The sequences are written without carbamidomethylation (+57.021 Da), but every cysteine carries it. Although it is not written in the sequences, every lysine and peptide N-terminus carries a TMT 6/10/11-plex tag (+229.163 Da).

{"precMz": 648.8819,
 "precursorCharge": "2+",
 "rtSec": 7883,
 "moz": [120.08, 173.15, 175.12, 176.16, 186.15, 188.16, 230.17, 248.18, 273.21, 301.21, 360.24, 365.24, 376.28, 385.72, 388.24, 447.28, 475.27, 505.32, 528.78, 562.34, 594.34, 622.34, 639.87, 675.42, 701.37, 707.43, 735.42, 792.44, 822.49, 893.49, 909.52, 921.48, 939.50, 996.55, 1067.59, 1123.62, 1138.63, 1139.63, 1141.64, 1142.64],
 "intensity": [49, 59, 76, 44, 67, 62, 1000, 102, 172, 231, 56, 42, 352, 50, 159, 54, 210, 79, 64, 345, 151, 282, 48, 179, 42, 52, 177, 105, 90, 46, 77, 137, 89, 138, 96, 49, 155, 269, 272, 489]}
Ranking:
  ASSFLGEK (confidence 99%)
Modifications: only the fixed ones
Precursor error: +0.1 ppm
Intensity explained: 67%
Bond coverage: 7 of 7
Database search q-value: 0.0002
From protein: Complement C4-B (C4B, P0C0L5)
Residues: 1175-1182
Species: Homo sapiens
Fragment matches: Imm-F 120.08; whole tag 230.17; a1 273.21; b1 301.21; a2 360.24; y1 376.28; b2 388.24; a3 447.28; b3 475.27; y2 505.32; y3 562.34; a4 594.34; b4 622.34; p-H2O^2+ 639.87; y4 675.42; a5 707.43; b5 735.42; b6 792.44; y5 822.49; a7 893.49; y6 909.52; b7 921.48; y7 996.55

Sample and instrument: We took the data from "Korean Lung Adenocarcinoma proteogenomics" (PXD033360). Species sampled: Homo sapiens. Sample details: material: lung tissue; clinical group: never-smoker lung adenocarcinoma without EGFR or ALK alteration; extract: tryptic peptides, high-pH reversed-phase fraction, global proteome; fraction: 10. The protease here was trypsin. Instrument used: Q Exactive. Fragmentation used: HCD.